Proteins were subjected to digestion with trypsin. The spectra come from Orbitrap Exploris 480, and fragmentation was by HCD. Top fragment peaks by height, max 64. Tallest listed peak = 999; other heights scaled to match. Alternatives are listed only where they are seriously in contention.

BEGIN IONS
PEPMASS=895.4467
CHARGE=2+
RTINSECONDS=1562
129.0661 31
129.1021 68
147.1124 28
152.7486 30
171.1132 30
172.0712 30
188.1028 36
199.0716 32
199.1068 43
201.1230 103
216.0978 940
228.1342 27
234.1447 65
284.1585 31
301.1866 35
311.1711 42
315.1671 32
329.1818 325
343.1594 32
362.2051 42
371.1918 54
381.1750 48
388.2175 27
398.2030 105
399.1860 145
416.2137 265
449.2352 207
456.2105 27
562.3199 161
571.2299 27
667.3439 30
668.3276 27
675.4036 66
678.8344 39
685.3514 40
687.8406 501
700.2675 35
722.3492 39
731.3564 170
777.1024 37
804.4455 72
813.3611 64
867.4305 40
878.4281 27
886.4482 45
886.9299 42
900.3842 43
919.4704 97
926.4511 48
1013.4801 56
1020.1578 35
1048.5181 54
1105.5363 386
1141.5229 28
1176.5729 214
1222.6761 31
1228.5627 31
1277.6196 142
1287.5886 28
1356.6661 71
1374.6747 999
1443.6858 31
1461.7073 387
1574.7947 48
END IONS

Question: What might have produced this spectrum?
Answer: TNISPTAGEDEILSQSK
Probability correct: 99%

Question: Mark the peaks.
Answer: AG internal 129.0661; y1-H2O 129.1021; y1 147.1124; PT-CO internal 171.1132; a2 188.1028; b2-NH3 199.0716; PT internal 199.1068; IS internal 201.1230; b2 216.0978; NI internal 228.1342; y2 234.1447; a3 301.1866; b3-H2O 311.1711; NIS internal 315.1671; b3 329.1818; y3 362.2051; a4 388.2175; b4-H2O 398.2030; b4-NH3 399.1860; b4 416.2137; y4 449.2352; PTAGE internal 456.2105; y5 562.3199; b7-H2O 667.3439; b7-NH3 668.3276; y6 675.4036; y13-H2O++ 678.8344; b7 685.3514; y13++ 687.8406; y14-H2O++ 722.3492; y14++ 731.3564; y7 804.4455; precursor-NH3++ 886.9299; y8 919.4704; y9 1048.5181; y10 1105.5363; y11 1176.5729; b12 1228.5627; y12 1277.6196; y13-H2O 1356.6661; y13 1374.6747; y14-H2O 1443.6858; y14 1461.7073; y15 1574.7947

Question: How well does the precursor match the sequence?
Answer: Error in ppm: +2.6 (calculated m/z 895.4443).